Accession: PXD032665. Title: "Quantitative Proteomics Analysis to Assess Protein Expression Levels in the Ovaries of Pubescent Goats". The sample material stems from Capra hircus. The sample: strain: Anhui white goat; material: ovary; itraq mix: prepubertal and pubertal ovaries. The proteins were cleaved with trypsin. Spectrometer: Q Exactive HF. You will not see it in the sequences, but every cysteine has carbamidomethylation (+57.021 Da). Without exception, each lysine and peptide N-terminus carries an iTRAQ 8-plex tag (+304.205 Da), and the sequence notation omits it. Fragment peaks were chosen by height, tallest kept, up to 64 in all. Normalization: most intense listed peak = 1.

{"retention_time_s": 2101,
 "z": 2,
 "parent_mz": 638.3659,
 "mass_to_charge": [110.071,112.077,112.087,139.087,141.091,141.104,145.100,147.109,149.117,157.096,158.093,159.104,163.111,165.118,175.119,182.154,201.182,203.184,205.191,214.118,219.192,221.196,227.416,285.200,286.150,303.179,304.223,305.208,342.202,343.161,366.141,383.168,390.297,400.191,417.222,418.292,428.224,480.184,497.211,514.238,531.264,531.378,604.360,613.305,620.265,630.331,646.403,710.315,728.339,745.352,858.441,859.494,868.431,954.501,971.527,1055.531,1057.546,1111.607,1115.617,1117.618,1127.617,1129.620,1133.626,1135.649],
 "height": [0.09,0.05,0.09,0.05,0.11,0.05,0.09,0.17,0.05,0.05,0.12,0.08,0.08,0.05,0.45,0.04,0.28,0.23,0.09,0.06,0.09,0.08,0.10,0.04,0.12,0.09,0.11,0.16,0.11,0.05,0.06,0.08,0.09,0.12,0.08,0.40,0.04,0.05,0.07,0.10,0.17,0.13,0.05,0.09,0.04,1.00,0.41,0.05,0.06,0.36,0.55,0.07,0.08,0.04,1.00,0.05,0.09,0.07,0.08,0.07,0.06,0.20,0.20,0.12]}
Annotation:
y_1 175.12
y_2 303.18
y_3 417.22
y_4 531.26
y_5 630.33
y_6 745.35
y_7 858.44
b_1 418.29
b_2 531.38
b_3 646.40
y_1-NH3 158.09
y_2-NH3 286.15
y_3-NH3 400.19
y_4-NH3 514.24
y_5-NH3 613.31
y_6-NH3 728.34
a_1 390.30
int. VN 214.12
imm(R-NH3) 112.09
First choice: LLDVNNQR
Certainty: 0.99
Other possibilities: n/a
Mods: only the fixed ones
Elemental formula: C47[13C]7H94N17[15N]O17
Share of listed intensity explained: 48%
Bonds covered: 7 of 7
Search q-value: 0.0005
Observed mass: 1274.717 Da
Order not fixed by the main ion series: none